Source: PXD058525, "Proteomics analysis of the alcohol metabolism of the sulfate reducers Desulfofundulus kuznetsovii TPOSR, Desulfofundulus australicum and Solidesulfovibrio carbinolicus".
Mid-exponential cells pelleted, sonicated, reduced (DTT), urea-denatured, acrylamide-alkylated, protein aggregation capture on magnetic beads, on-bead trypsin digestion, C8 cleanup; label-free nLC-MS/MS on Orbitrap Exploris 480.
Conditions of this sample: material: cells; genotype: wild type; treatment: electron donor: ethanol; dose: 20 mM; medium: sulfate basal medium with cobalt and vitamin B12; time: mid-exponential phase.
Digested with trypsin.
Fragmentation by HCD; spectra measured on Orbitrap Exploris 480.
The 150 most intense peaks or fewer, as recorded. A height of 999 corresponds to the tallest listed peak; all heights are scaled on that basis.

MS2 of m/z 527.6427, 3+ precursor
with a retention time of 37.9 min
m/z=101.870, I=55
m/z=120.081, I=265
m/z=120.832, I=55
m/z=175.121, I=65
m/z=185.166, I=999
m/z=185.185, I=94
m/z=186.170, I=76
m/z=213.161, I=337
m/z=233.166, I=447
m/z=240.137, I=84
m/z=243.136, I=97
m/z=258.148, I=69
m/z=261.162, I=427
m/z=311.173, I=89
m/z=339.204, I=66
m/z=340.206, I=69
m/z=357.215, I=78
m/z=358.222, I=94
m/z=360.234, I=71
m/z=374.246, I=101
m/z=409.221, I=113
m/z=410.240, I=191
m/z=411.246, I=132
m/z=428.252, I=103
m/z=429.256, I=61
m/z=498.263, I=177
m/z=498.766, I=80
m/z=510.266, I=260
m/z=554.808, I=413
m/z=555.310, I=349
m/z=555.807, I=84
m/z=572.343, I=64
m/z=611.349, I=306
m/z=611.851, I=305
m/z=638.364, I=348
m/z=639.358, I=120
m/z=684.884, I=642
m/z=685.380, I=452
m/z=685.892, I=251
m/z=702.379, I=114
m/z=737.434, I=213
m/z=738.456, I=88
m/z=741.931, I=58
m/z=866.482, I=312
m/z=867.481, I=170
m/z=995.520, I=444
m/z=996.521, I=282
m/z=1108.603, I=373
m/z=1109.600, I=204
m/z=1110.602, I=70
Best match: VIFLLEEVKTSFR, 99%
Molecular formula: C75H121N17O20
Monoisotopic mass: 1579.8974 Da
Precursor error: +5.6 ppm
Share of listed intensity explained: 84%
Backbone bonds with an ion: 10 of 12
Protein: RNA polymerase sigma factor SigA (sigA, A0A4P6I173)
Residues: 183-195
Annotation:
mz,ion
185.166,a2
684.884,y11^2
685.380,y11^2 13C
233.166,internal-IF-CO
995.520,y8
261.162,internal-IF
554.808,y9^2
1108.603,y9
555.310,y9^2 13C
638.364,y5
213.161,b2
866.482,y7
611.349,y10^2
611.851,y10^2 13C
996.521,y8 13C
120.081,immonium F
510.266,y4
737.434,y6
1109.600,y9 13C
498.263,y8^2
867.481,y7 13C
409.221,y3
374.246,internal-IFL
243.136,internal-LE
311.173,y5-NH3^2
555.807,y9^2 13C2
498.766,y8^2 13C
357.215,internal-EVK
186.170,a2 13C
360.234,b3
1110.602,y9 13C2
339.204,internal-EVK-H2O
175.121,y1